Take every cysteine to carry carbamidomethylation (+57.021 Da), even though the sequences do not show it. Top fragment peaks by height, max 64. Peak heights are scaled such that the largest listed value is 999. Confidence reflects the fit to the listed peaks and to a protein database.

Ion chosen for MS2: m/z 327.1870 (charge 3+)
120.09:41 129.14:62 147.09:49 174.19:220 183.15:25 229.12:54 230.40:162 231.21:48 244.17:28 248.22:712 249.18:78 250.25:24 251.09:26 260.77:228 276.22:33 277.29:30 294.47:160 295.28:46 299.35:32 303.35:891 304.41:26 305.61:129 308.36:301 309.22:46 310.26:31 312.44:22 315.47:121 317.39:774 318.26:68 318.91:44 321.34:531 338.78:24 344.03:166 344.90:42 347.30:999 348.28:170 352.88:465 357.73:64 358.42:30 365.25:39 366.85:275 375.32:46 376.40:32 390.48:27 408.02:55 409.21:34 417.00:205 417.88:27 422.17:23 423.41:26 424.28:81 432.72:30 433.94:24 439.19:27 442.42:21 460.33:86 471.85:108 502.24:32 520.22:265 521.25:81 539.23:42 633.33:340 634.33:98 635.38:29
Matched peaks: 147.09 y1 | 248.22 y2 | 347.30 y3 | 174.19 y3 2+ | 460.33 y4 | 352.88 y6 2+ | 417.00 y7 2+ | 276.22 b2 | 520.22 b4 | 260.77 b4 2+ | 633.33 b5 | 317.39 b5 2+ | 366.85 b6 2+ | 129.14 y1-H2O | 308.36 b5-H2O 2+ | 321.34 p-H2O 3+ | 521.25 b4 M+1 | 634.33 b5 M+1
Suggested sequence: FKEDLVTK, near certain, 99%
Mods: none
Monoisotopic mass: 978.5386 Da
Mass error: +0.6 ppm
Intensity explained: 63%
Bonds covered: 6 of 7
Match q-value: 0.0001
Order not shown by the fragments: E3-D4

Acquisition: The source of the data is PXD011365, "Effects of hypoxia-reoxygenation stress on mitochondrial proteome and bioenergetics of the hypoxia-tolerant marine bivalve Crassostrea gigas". The material is from Magallana gigas. The sample: material: gill mitochondria; extract: phosphoprotein-enriched mitochondrial proteins. Digested with trypsin. Fragment tolerance: 0.5 m/z.